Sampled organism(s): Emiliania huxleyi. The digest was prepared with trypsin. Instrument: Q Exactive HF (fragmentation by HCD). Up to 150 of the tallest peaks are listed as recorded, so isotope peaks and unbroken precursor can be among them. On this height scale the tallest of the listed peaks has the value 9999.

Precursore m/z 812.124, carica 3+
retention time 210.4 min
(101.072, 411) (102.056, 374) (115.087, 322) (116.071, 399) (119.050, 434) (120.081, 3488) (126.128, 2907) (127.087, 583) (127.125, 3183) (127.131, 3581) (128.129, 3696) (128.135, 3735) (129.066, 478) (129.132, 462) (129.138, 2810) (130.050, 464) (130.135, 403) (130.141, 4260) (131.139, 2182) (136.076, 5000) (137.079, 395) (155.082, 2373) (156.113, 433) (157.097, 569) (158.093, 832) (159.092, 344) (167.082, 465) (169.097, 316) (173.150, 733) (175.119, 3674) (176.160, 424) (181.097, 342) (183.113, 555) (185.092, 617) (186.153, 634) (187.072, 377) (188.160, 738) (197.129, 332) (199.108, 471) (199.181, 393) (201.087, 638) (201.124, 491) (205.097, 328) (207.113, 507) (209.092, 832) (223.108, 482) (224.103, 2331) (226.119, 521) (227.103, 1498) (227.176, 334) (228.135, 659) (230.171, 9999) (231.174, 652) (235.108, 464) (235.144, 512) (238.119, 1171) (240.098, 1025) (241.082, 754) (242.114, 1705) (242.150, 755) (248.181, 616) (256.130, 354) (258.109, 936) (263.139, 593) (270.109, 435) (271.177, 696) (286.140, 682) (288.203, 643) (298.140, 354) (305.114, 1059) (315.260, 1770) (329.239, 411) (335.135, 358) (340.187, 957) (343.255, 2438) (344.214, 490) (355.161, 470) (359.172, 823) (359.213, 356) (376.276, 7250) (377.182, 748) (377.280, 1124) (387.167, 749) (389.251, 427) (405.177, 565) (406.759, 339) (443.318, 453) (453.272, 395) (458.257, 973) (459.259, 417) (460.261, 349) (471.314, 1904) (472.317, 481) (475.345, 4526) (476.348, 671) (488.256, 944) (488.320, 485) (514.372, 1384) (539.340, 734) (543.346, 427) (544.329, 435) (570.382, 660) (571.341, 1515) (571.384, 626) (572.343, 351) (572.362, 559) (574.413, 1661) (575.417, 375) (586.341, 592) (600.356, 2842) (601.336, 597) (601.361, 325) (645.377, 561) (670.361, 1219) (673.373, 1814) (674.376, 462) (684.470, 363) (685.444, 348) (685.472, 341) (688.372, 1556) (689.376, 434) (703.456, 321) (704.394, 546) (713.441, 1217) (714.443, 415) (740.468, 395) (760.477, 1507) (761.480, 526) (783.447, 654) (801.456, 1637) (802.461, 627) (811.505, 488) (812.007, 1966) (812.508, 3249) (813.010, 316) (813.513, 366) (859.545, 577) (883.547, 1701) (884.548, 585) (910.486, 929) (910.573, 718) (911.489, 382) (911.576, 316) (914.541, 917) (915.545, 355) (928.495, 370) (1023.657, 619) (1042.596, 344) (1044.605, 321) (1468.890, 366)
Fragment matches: 376.276: y1 +K[+229.1629], 475.345: y2 +V, 574.413: y3 +V, 703.456: y4 +E, 760.477: y5 +G, 859.545: y6 +V, 359.213: b1 +[+229.1629]-E, 488.256: b2 +E, 601.336: b3 +L, 688.372: b4 +S, 801.456: b5 +L, 914.541: b6 +L, 1042.596: b7 +Q, 685.444: y4-H2O, 670.361: b4-H2O, 783.447: b5-H2O, 224.103: internal PGS-H2O, 242.114: internal PGS, 286.140: internal VGE, 355.161: internal QEP, 405.177: internal PGSY, 101.072: imm. Q, 102.056: imm. E, 136.076: imm. Y, 230.171: whole tag, 126.128: reporter, 127.125: reporter, 127.131: reporter, 128.129: reporter, 128.135: reporter, 129.132: reporter, 129.138: reporter, 130.135: reporter, 130.141: reporter, 131.139: reporter, 137.079: imm. Y isotope, 231.174: whole tag isotope, 377.280: y1 isotope, 476.348: y2 isotope, 575.417: y3 isotope, 689.376: b4 isotope, 761.480: y5 isotope, 802.461: b5 isotope, 915.545: b6 isotope
Candidates:
  [+229.1629]-EELSLLQEPGSYVGEVVK[+229.1629]	99%
Modifications: a TMT 6/10/11-plex tag on the N-terminus and a TMT 6/10/11-plex tag on K18 | Monoisotopic mass: 2433.3409 Da | Matched intensity: 49% | Cleavages seen: 13 of 17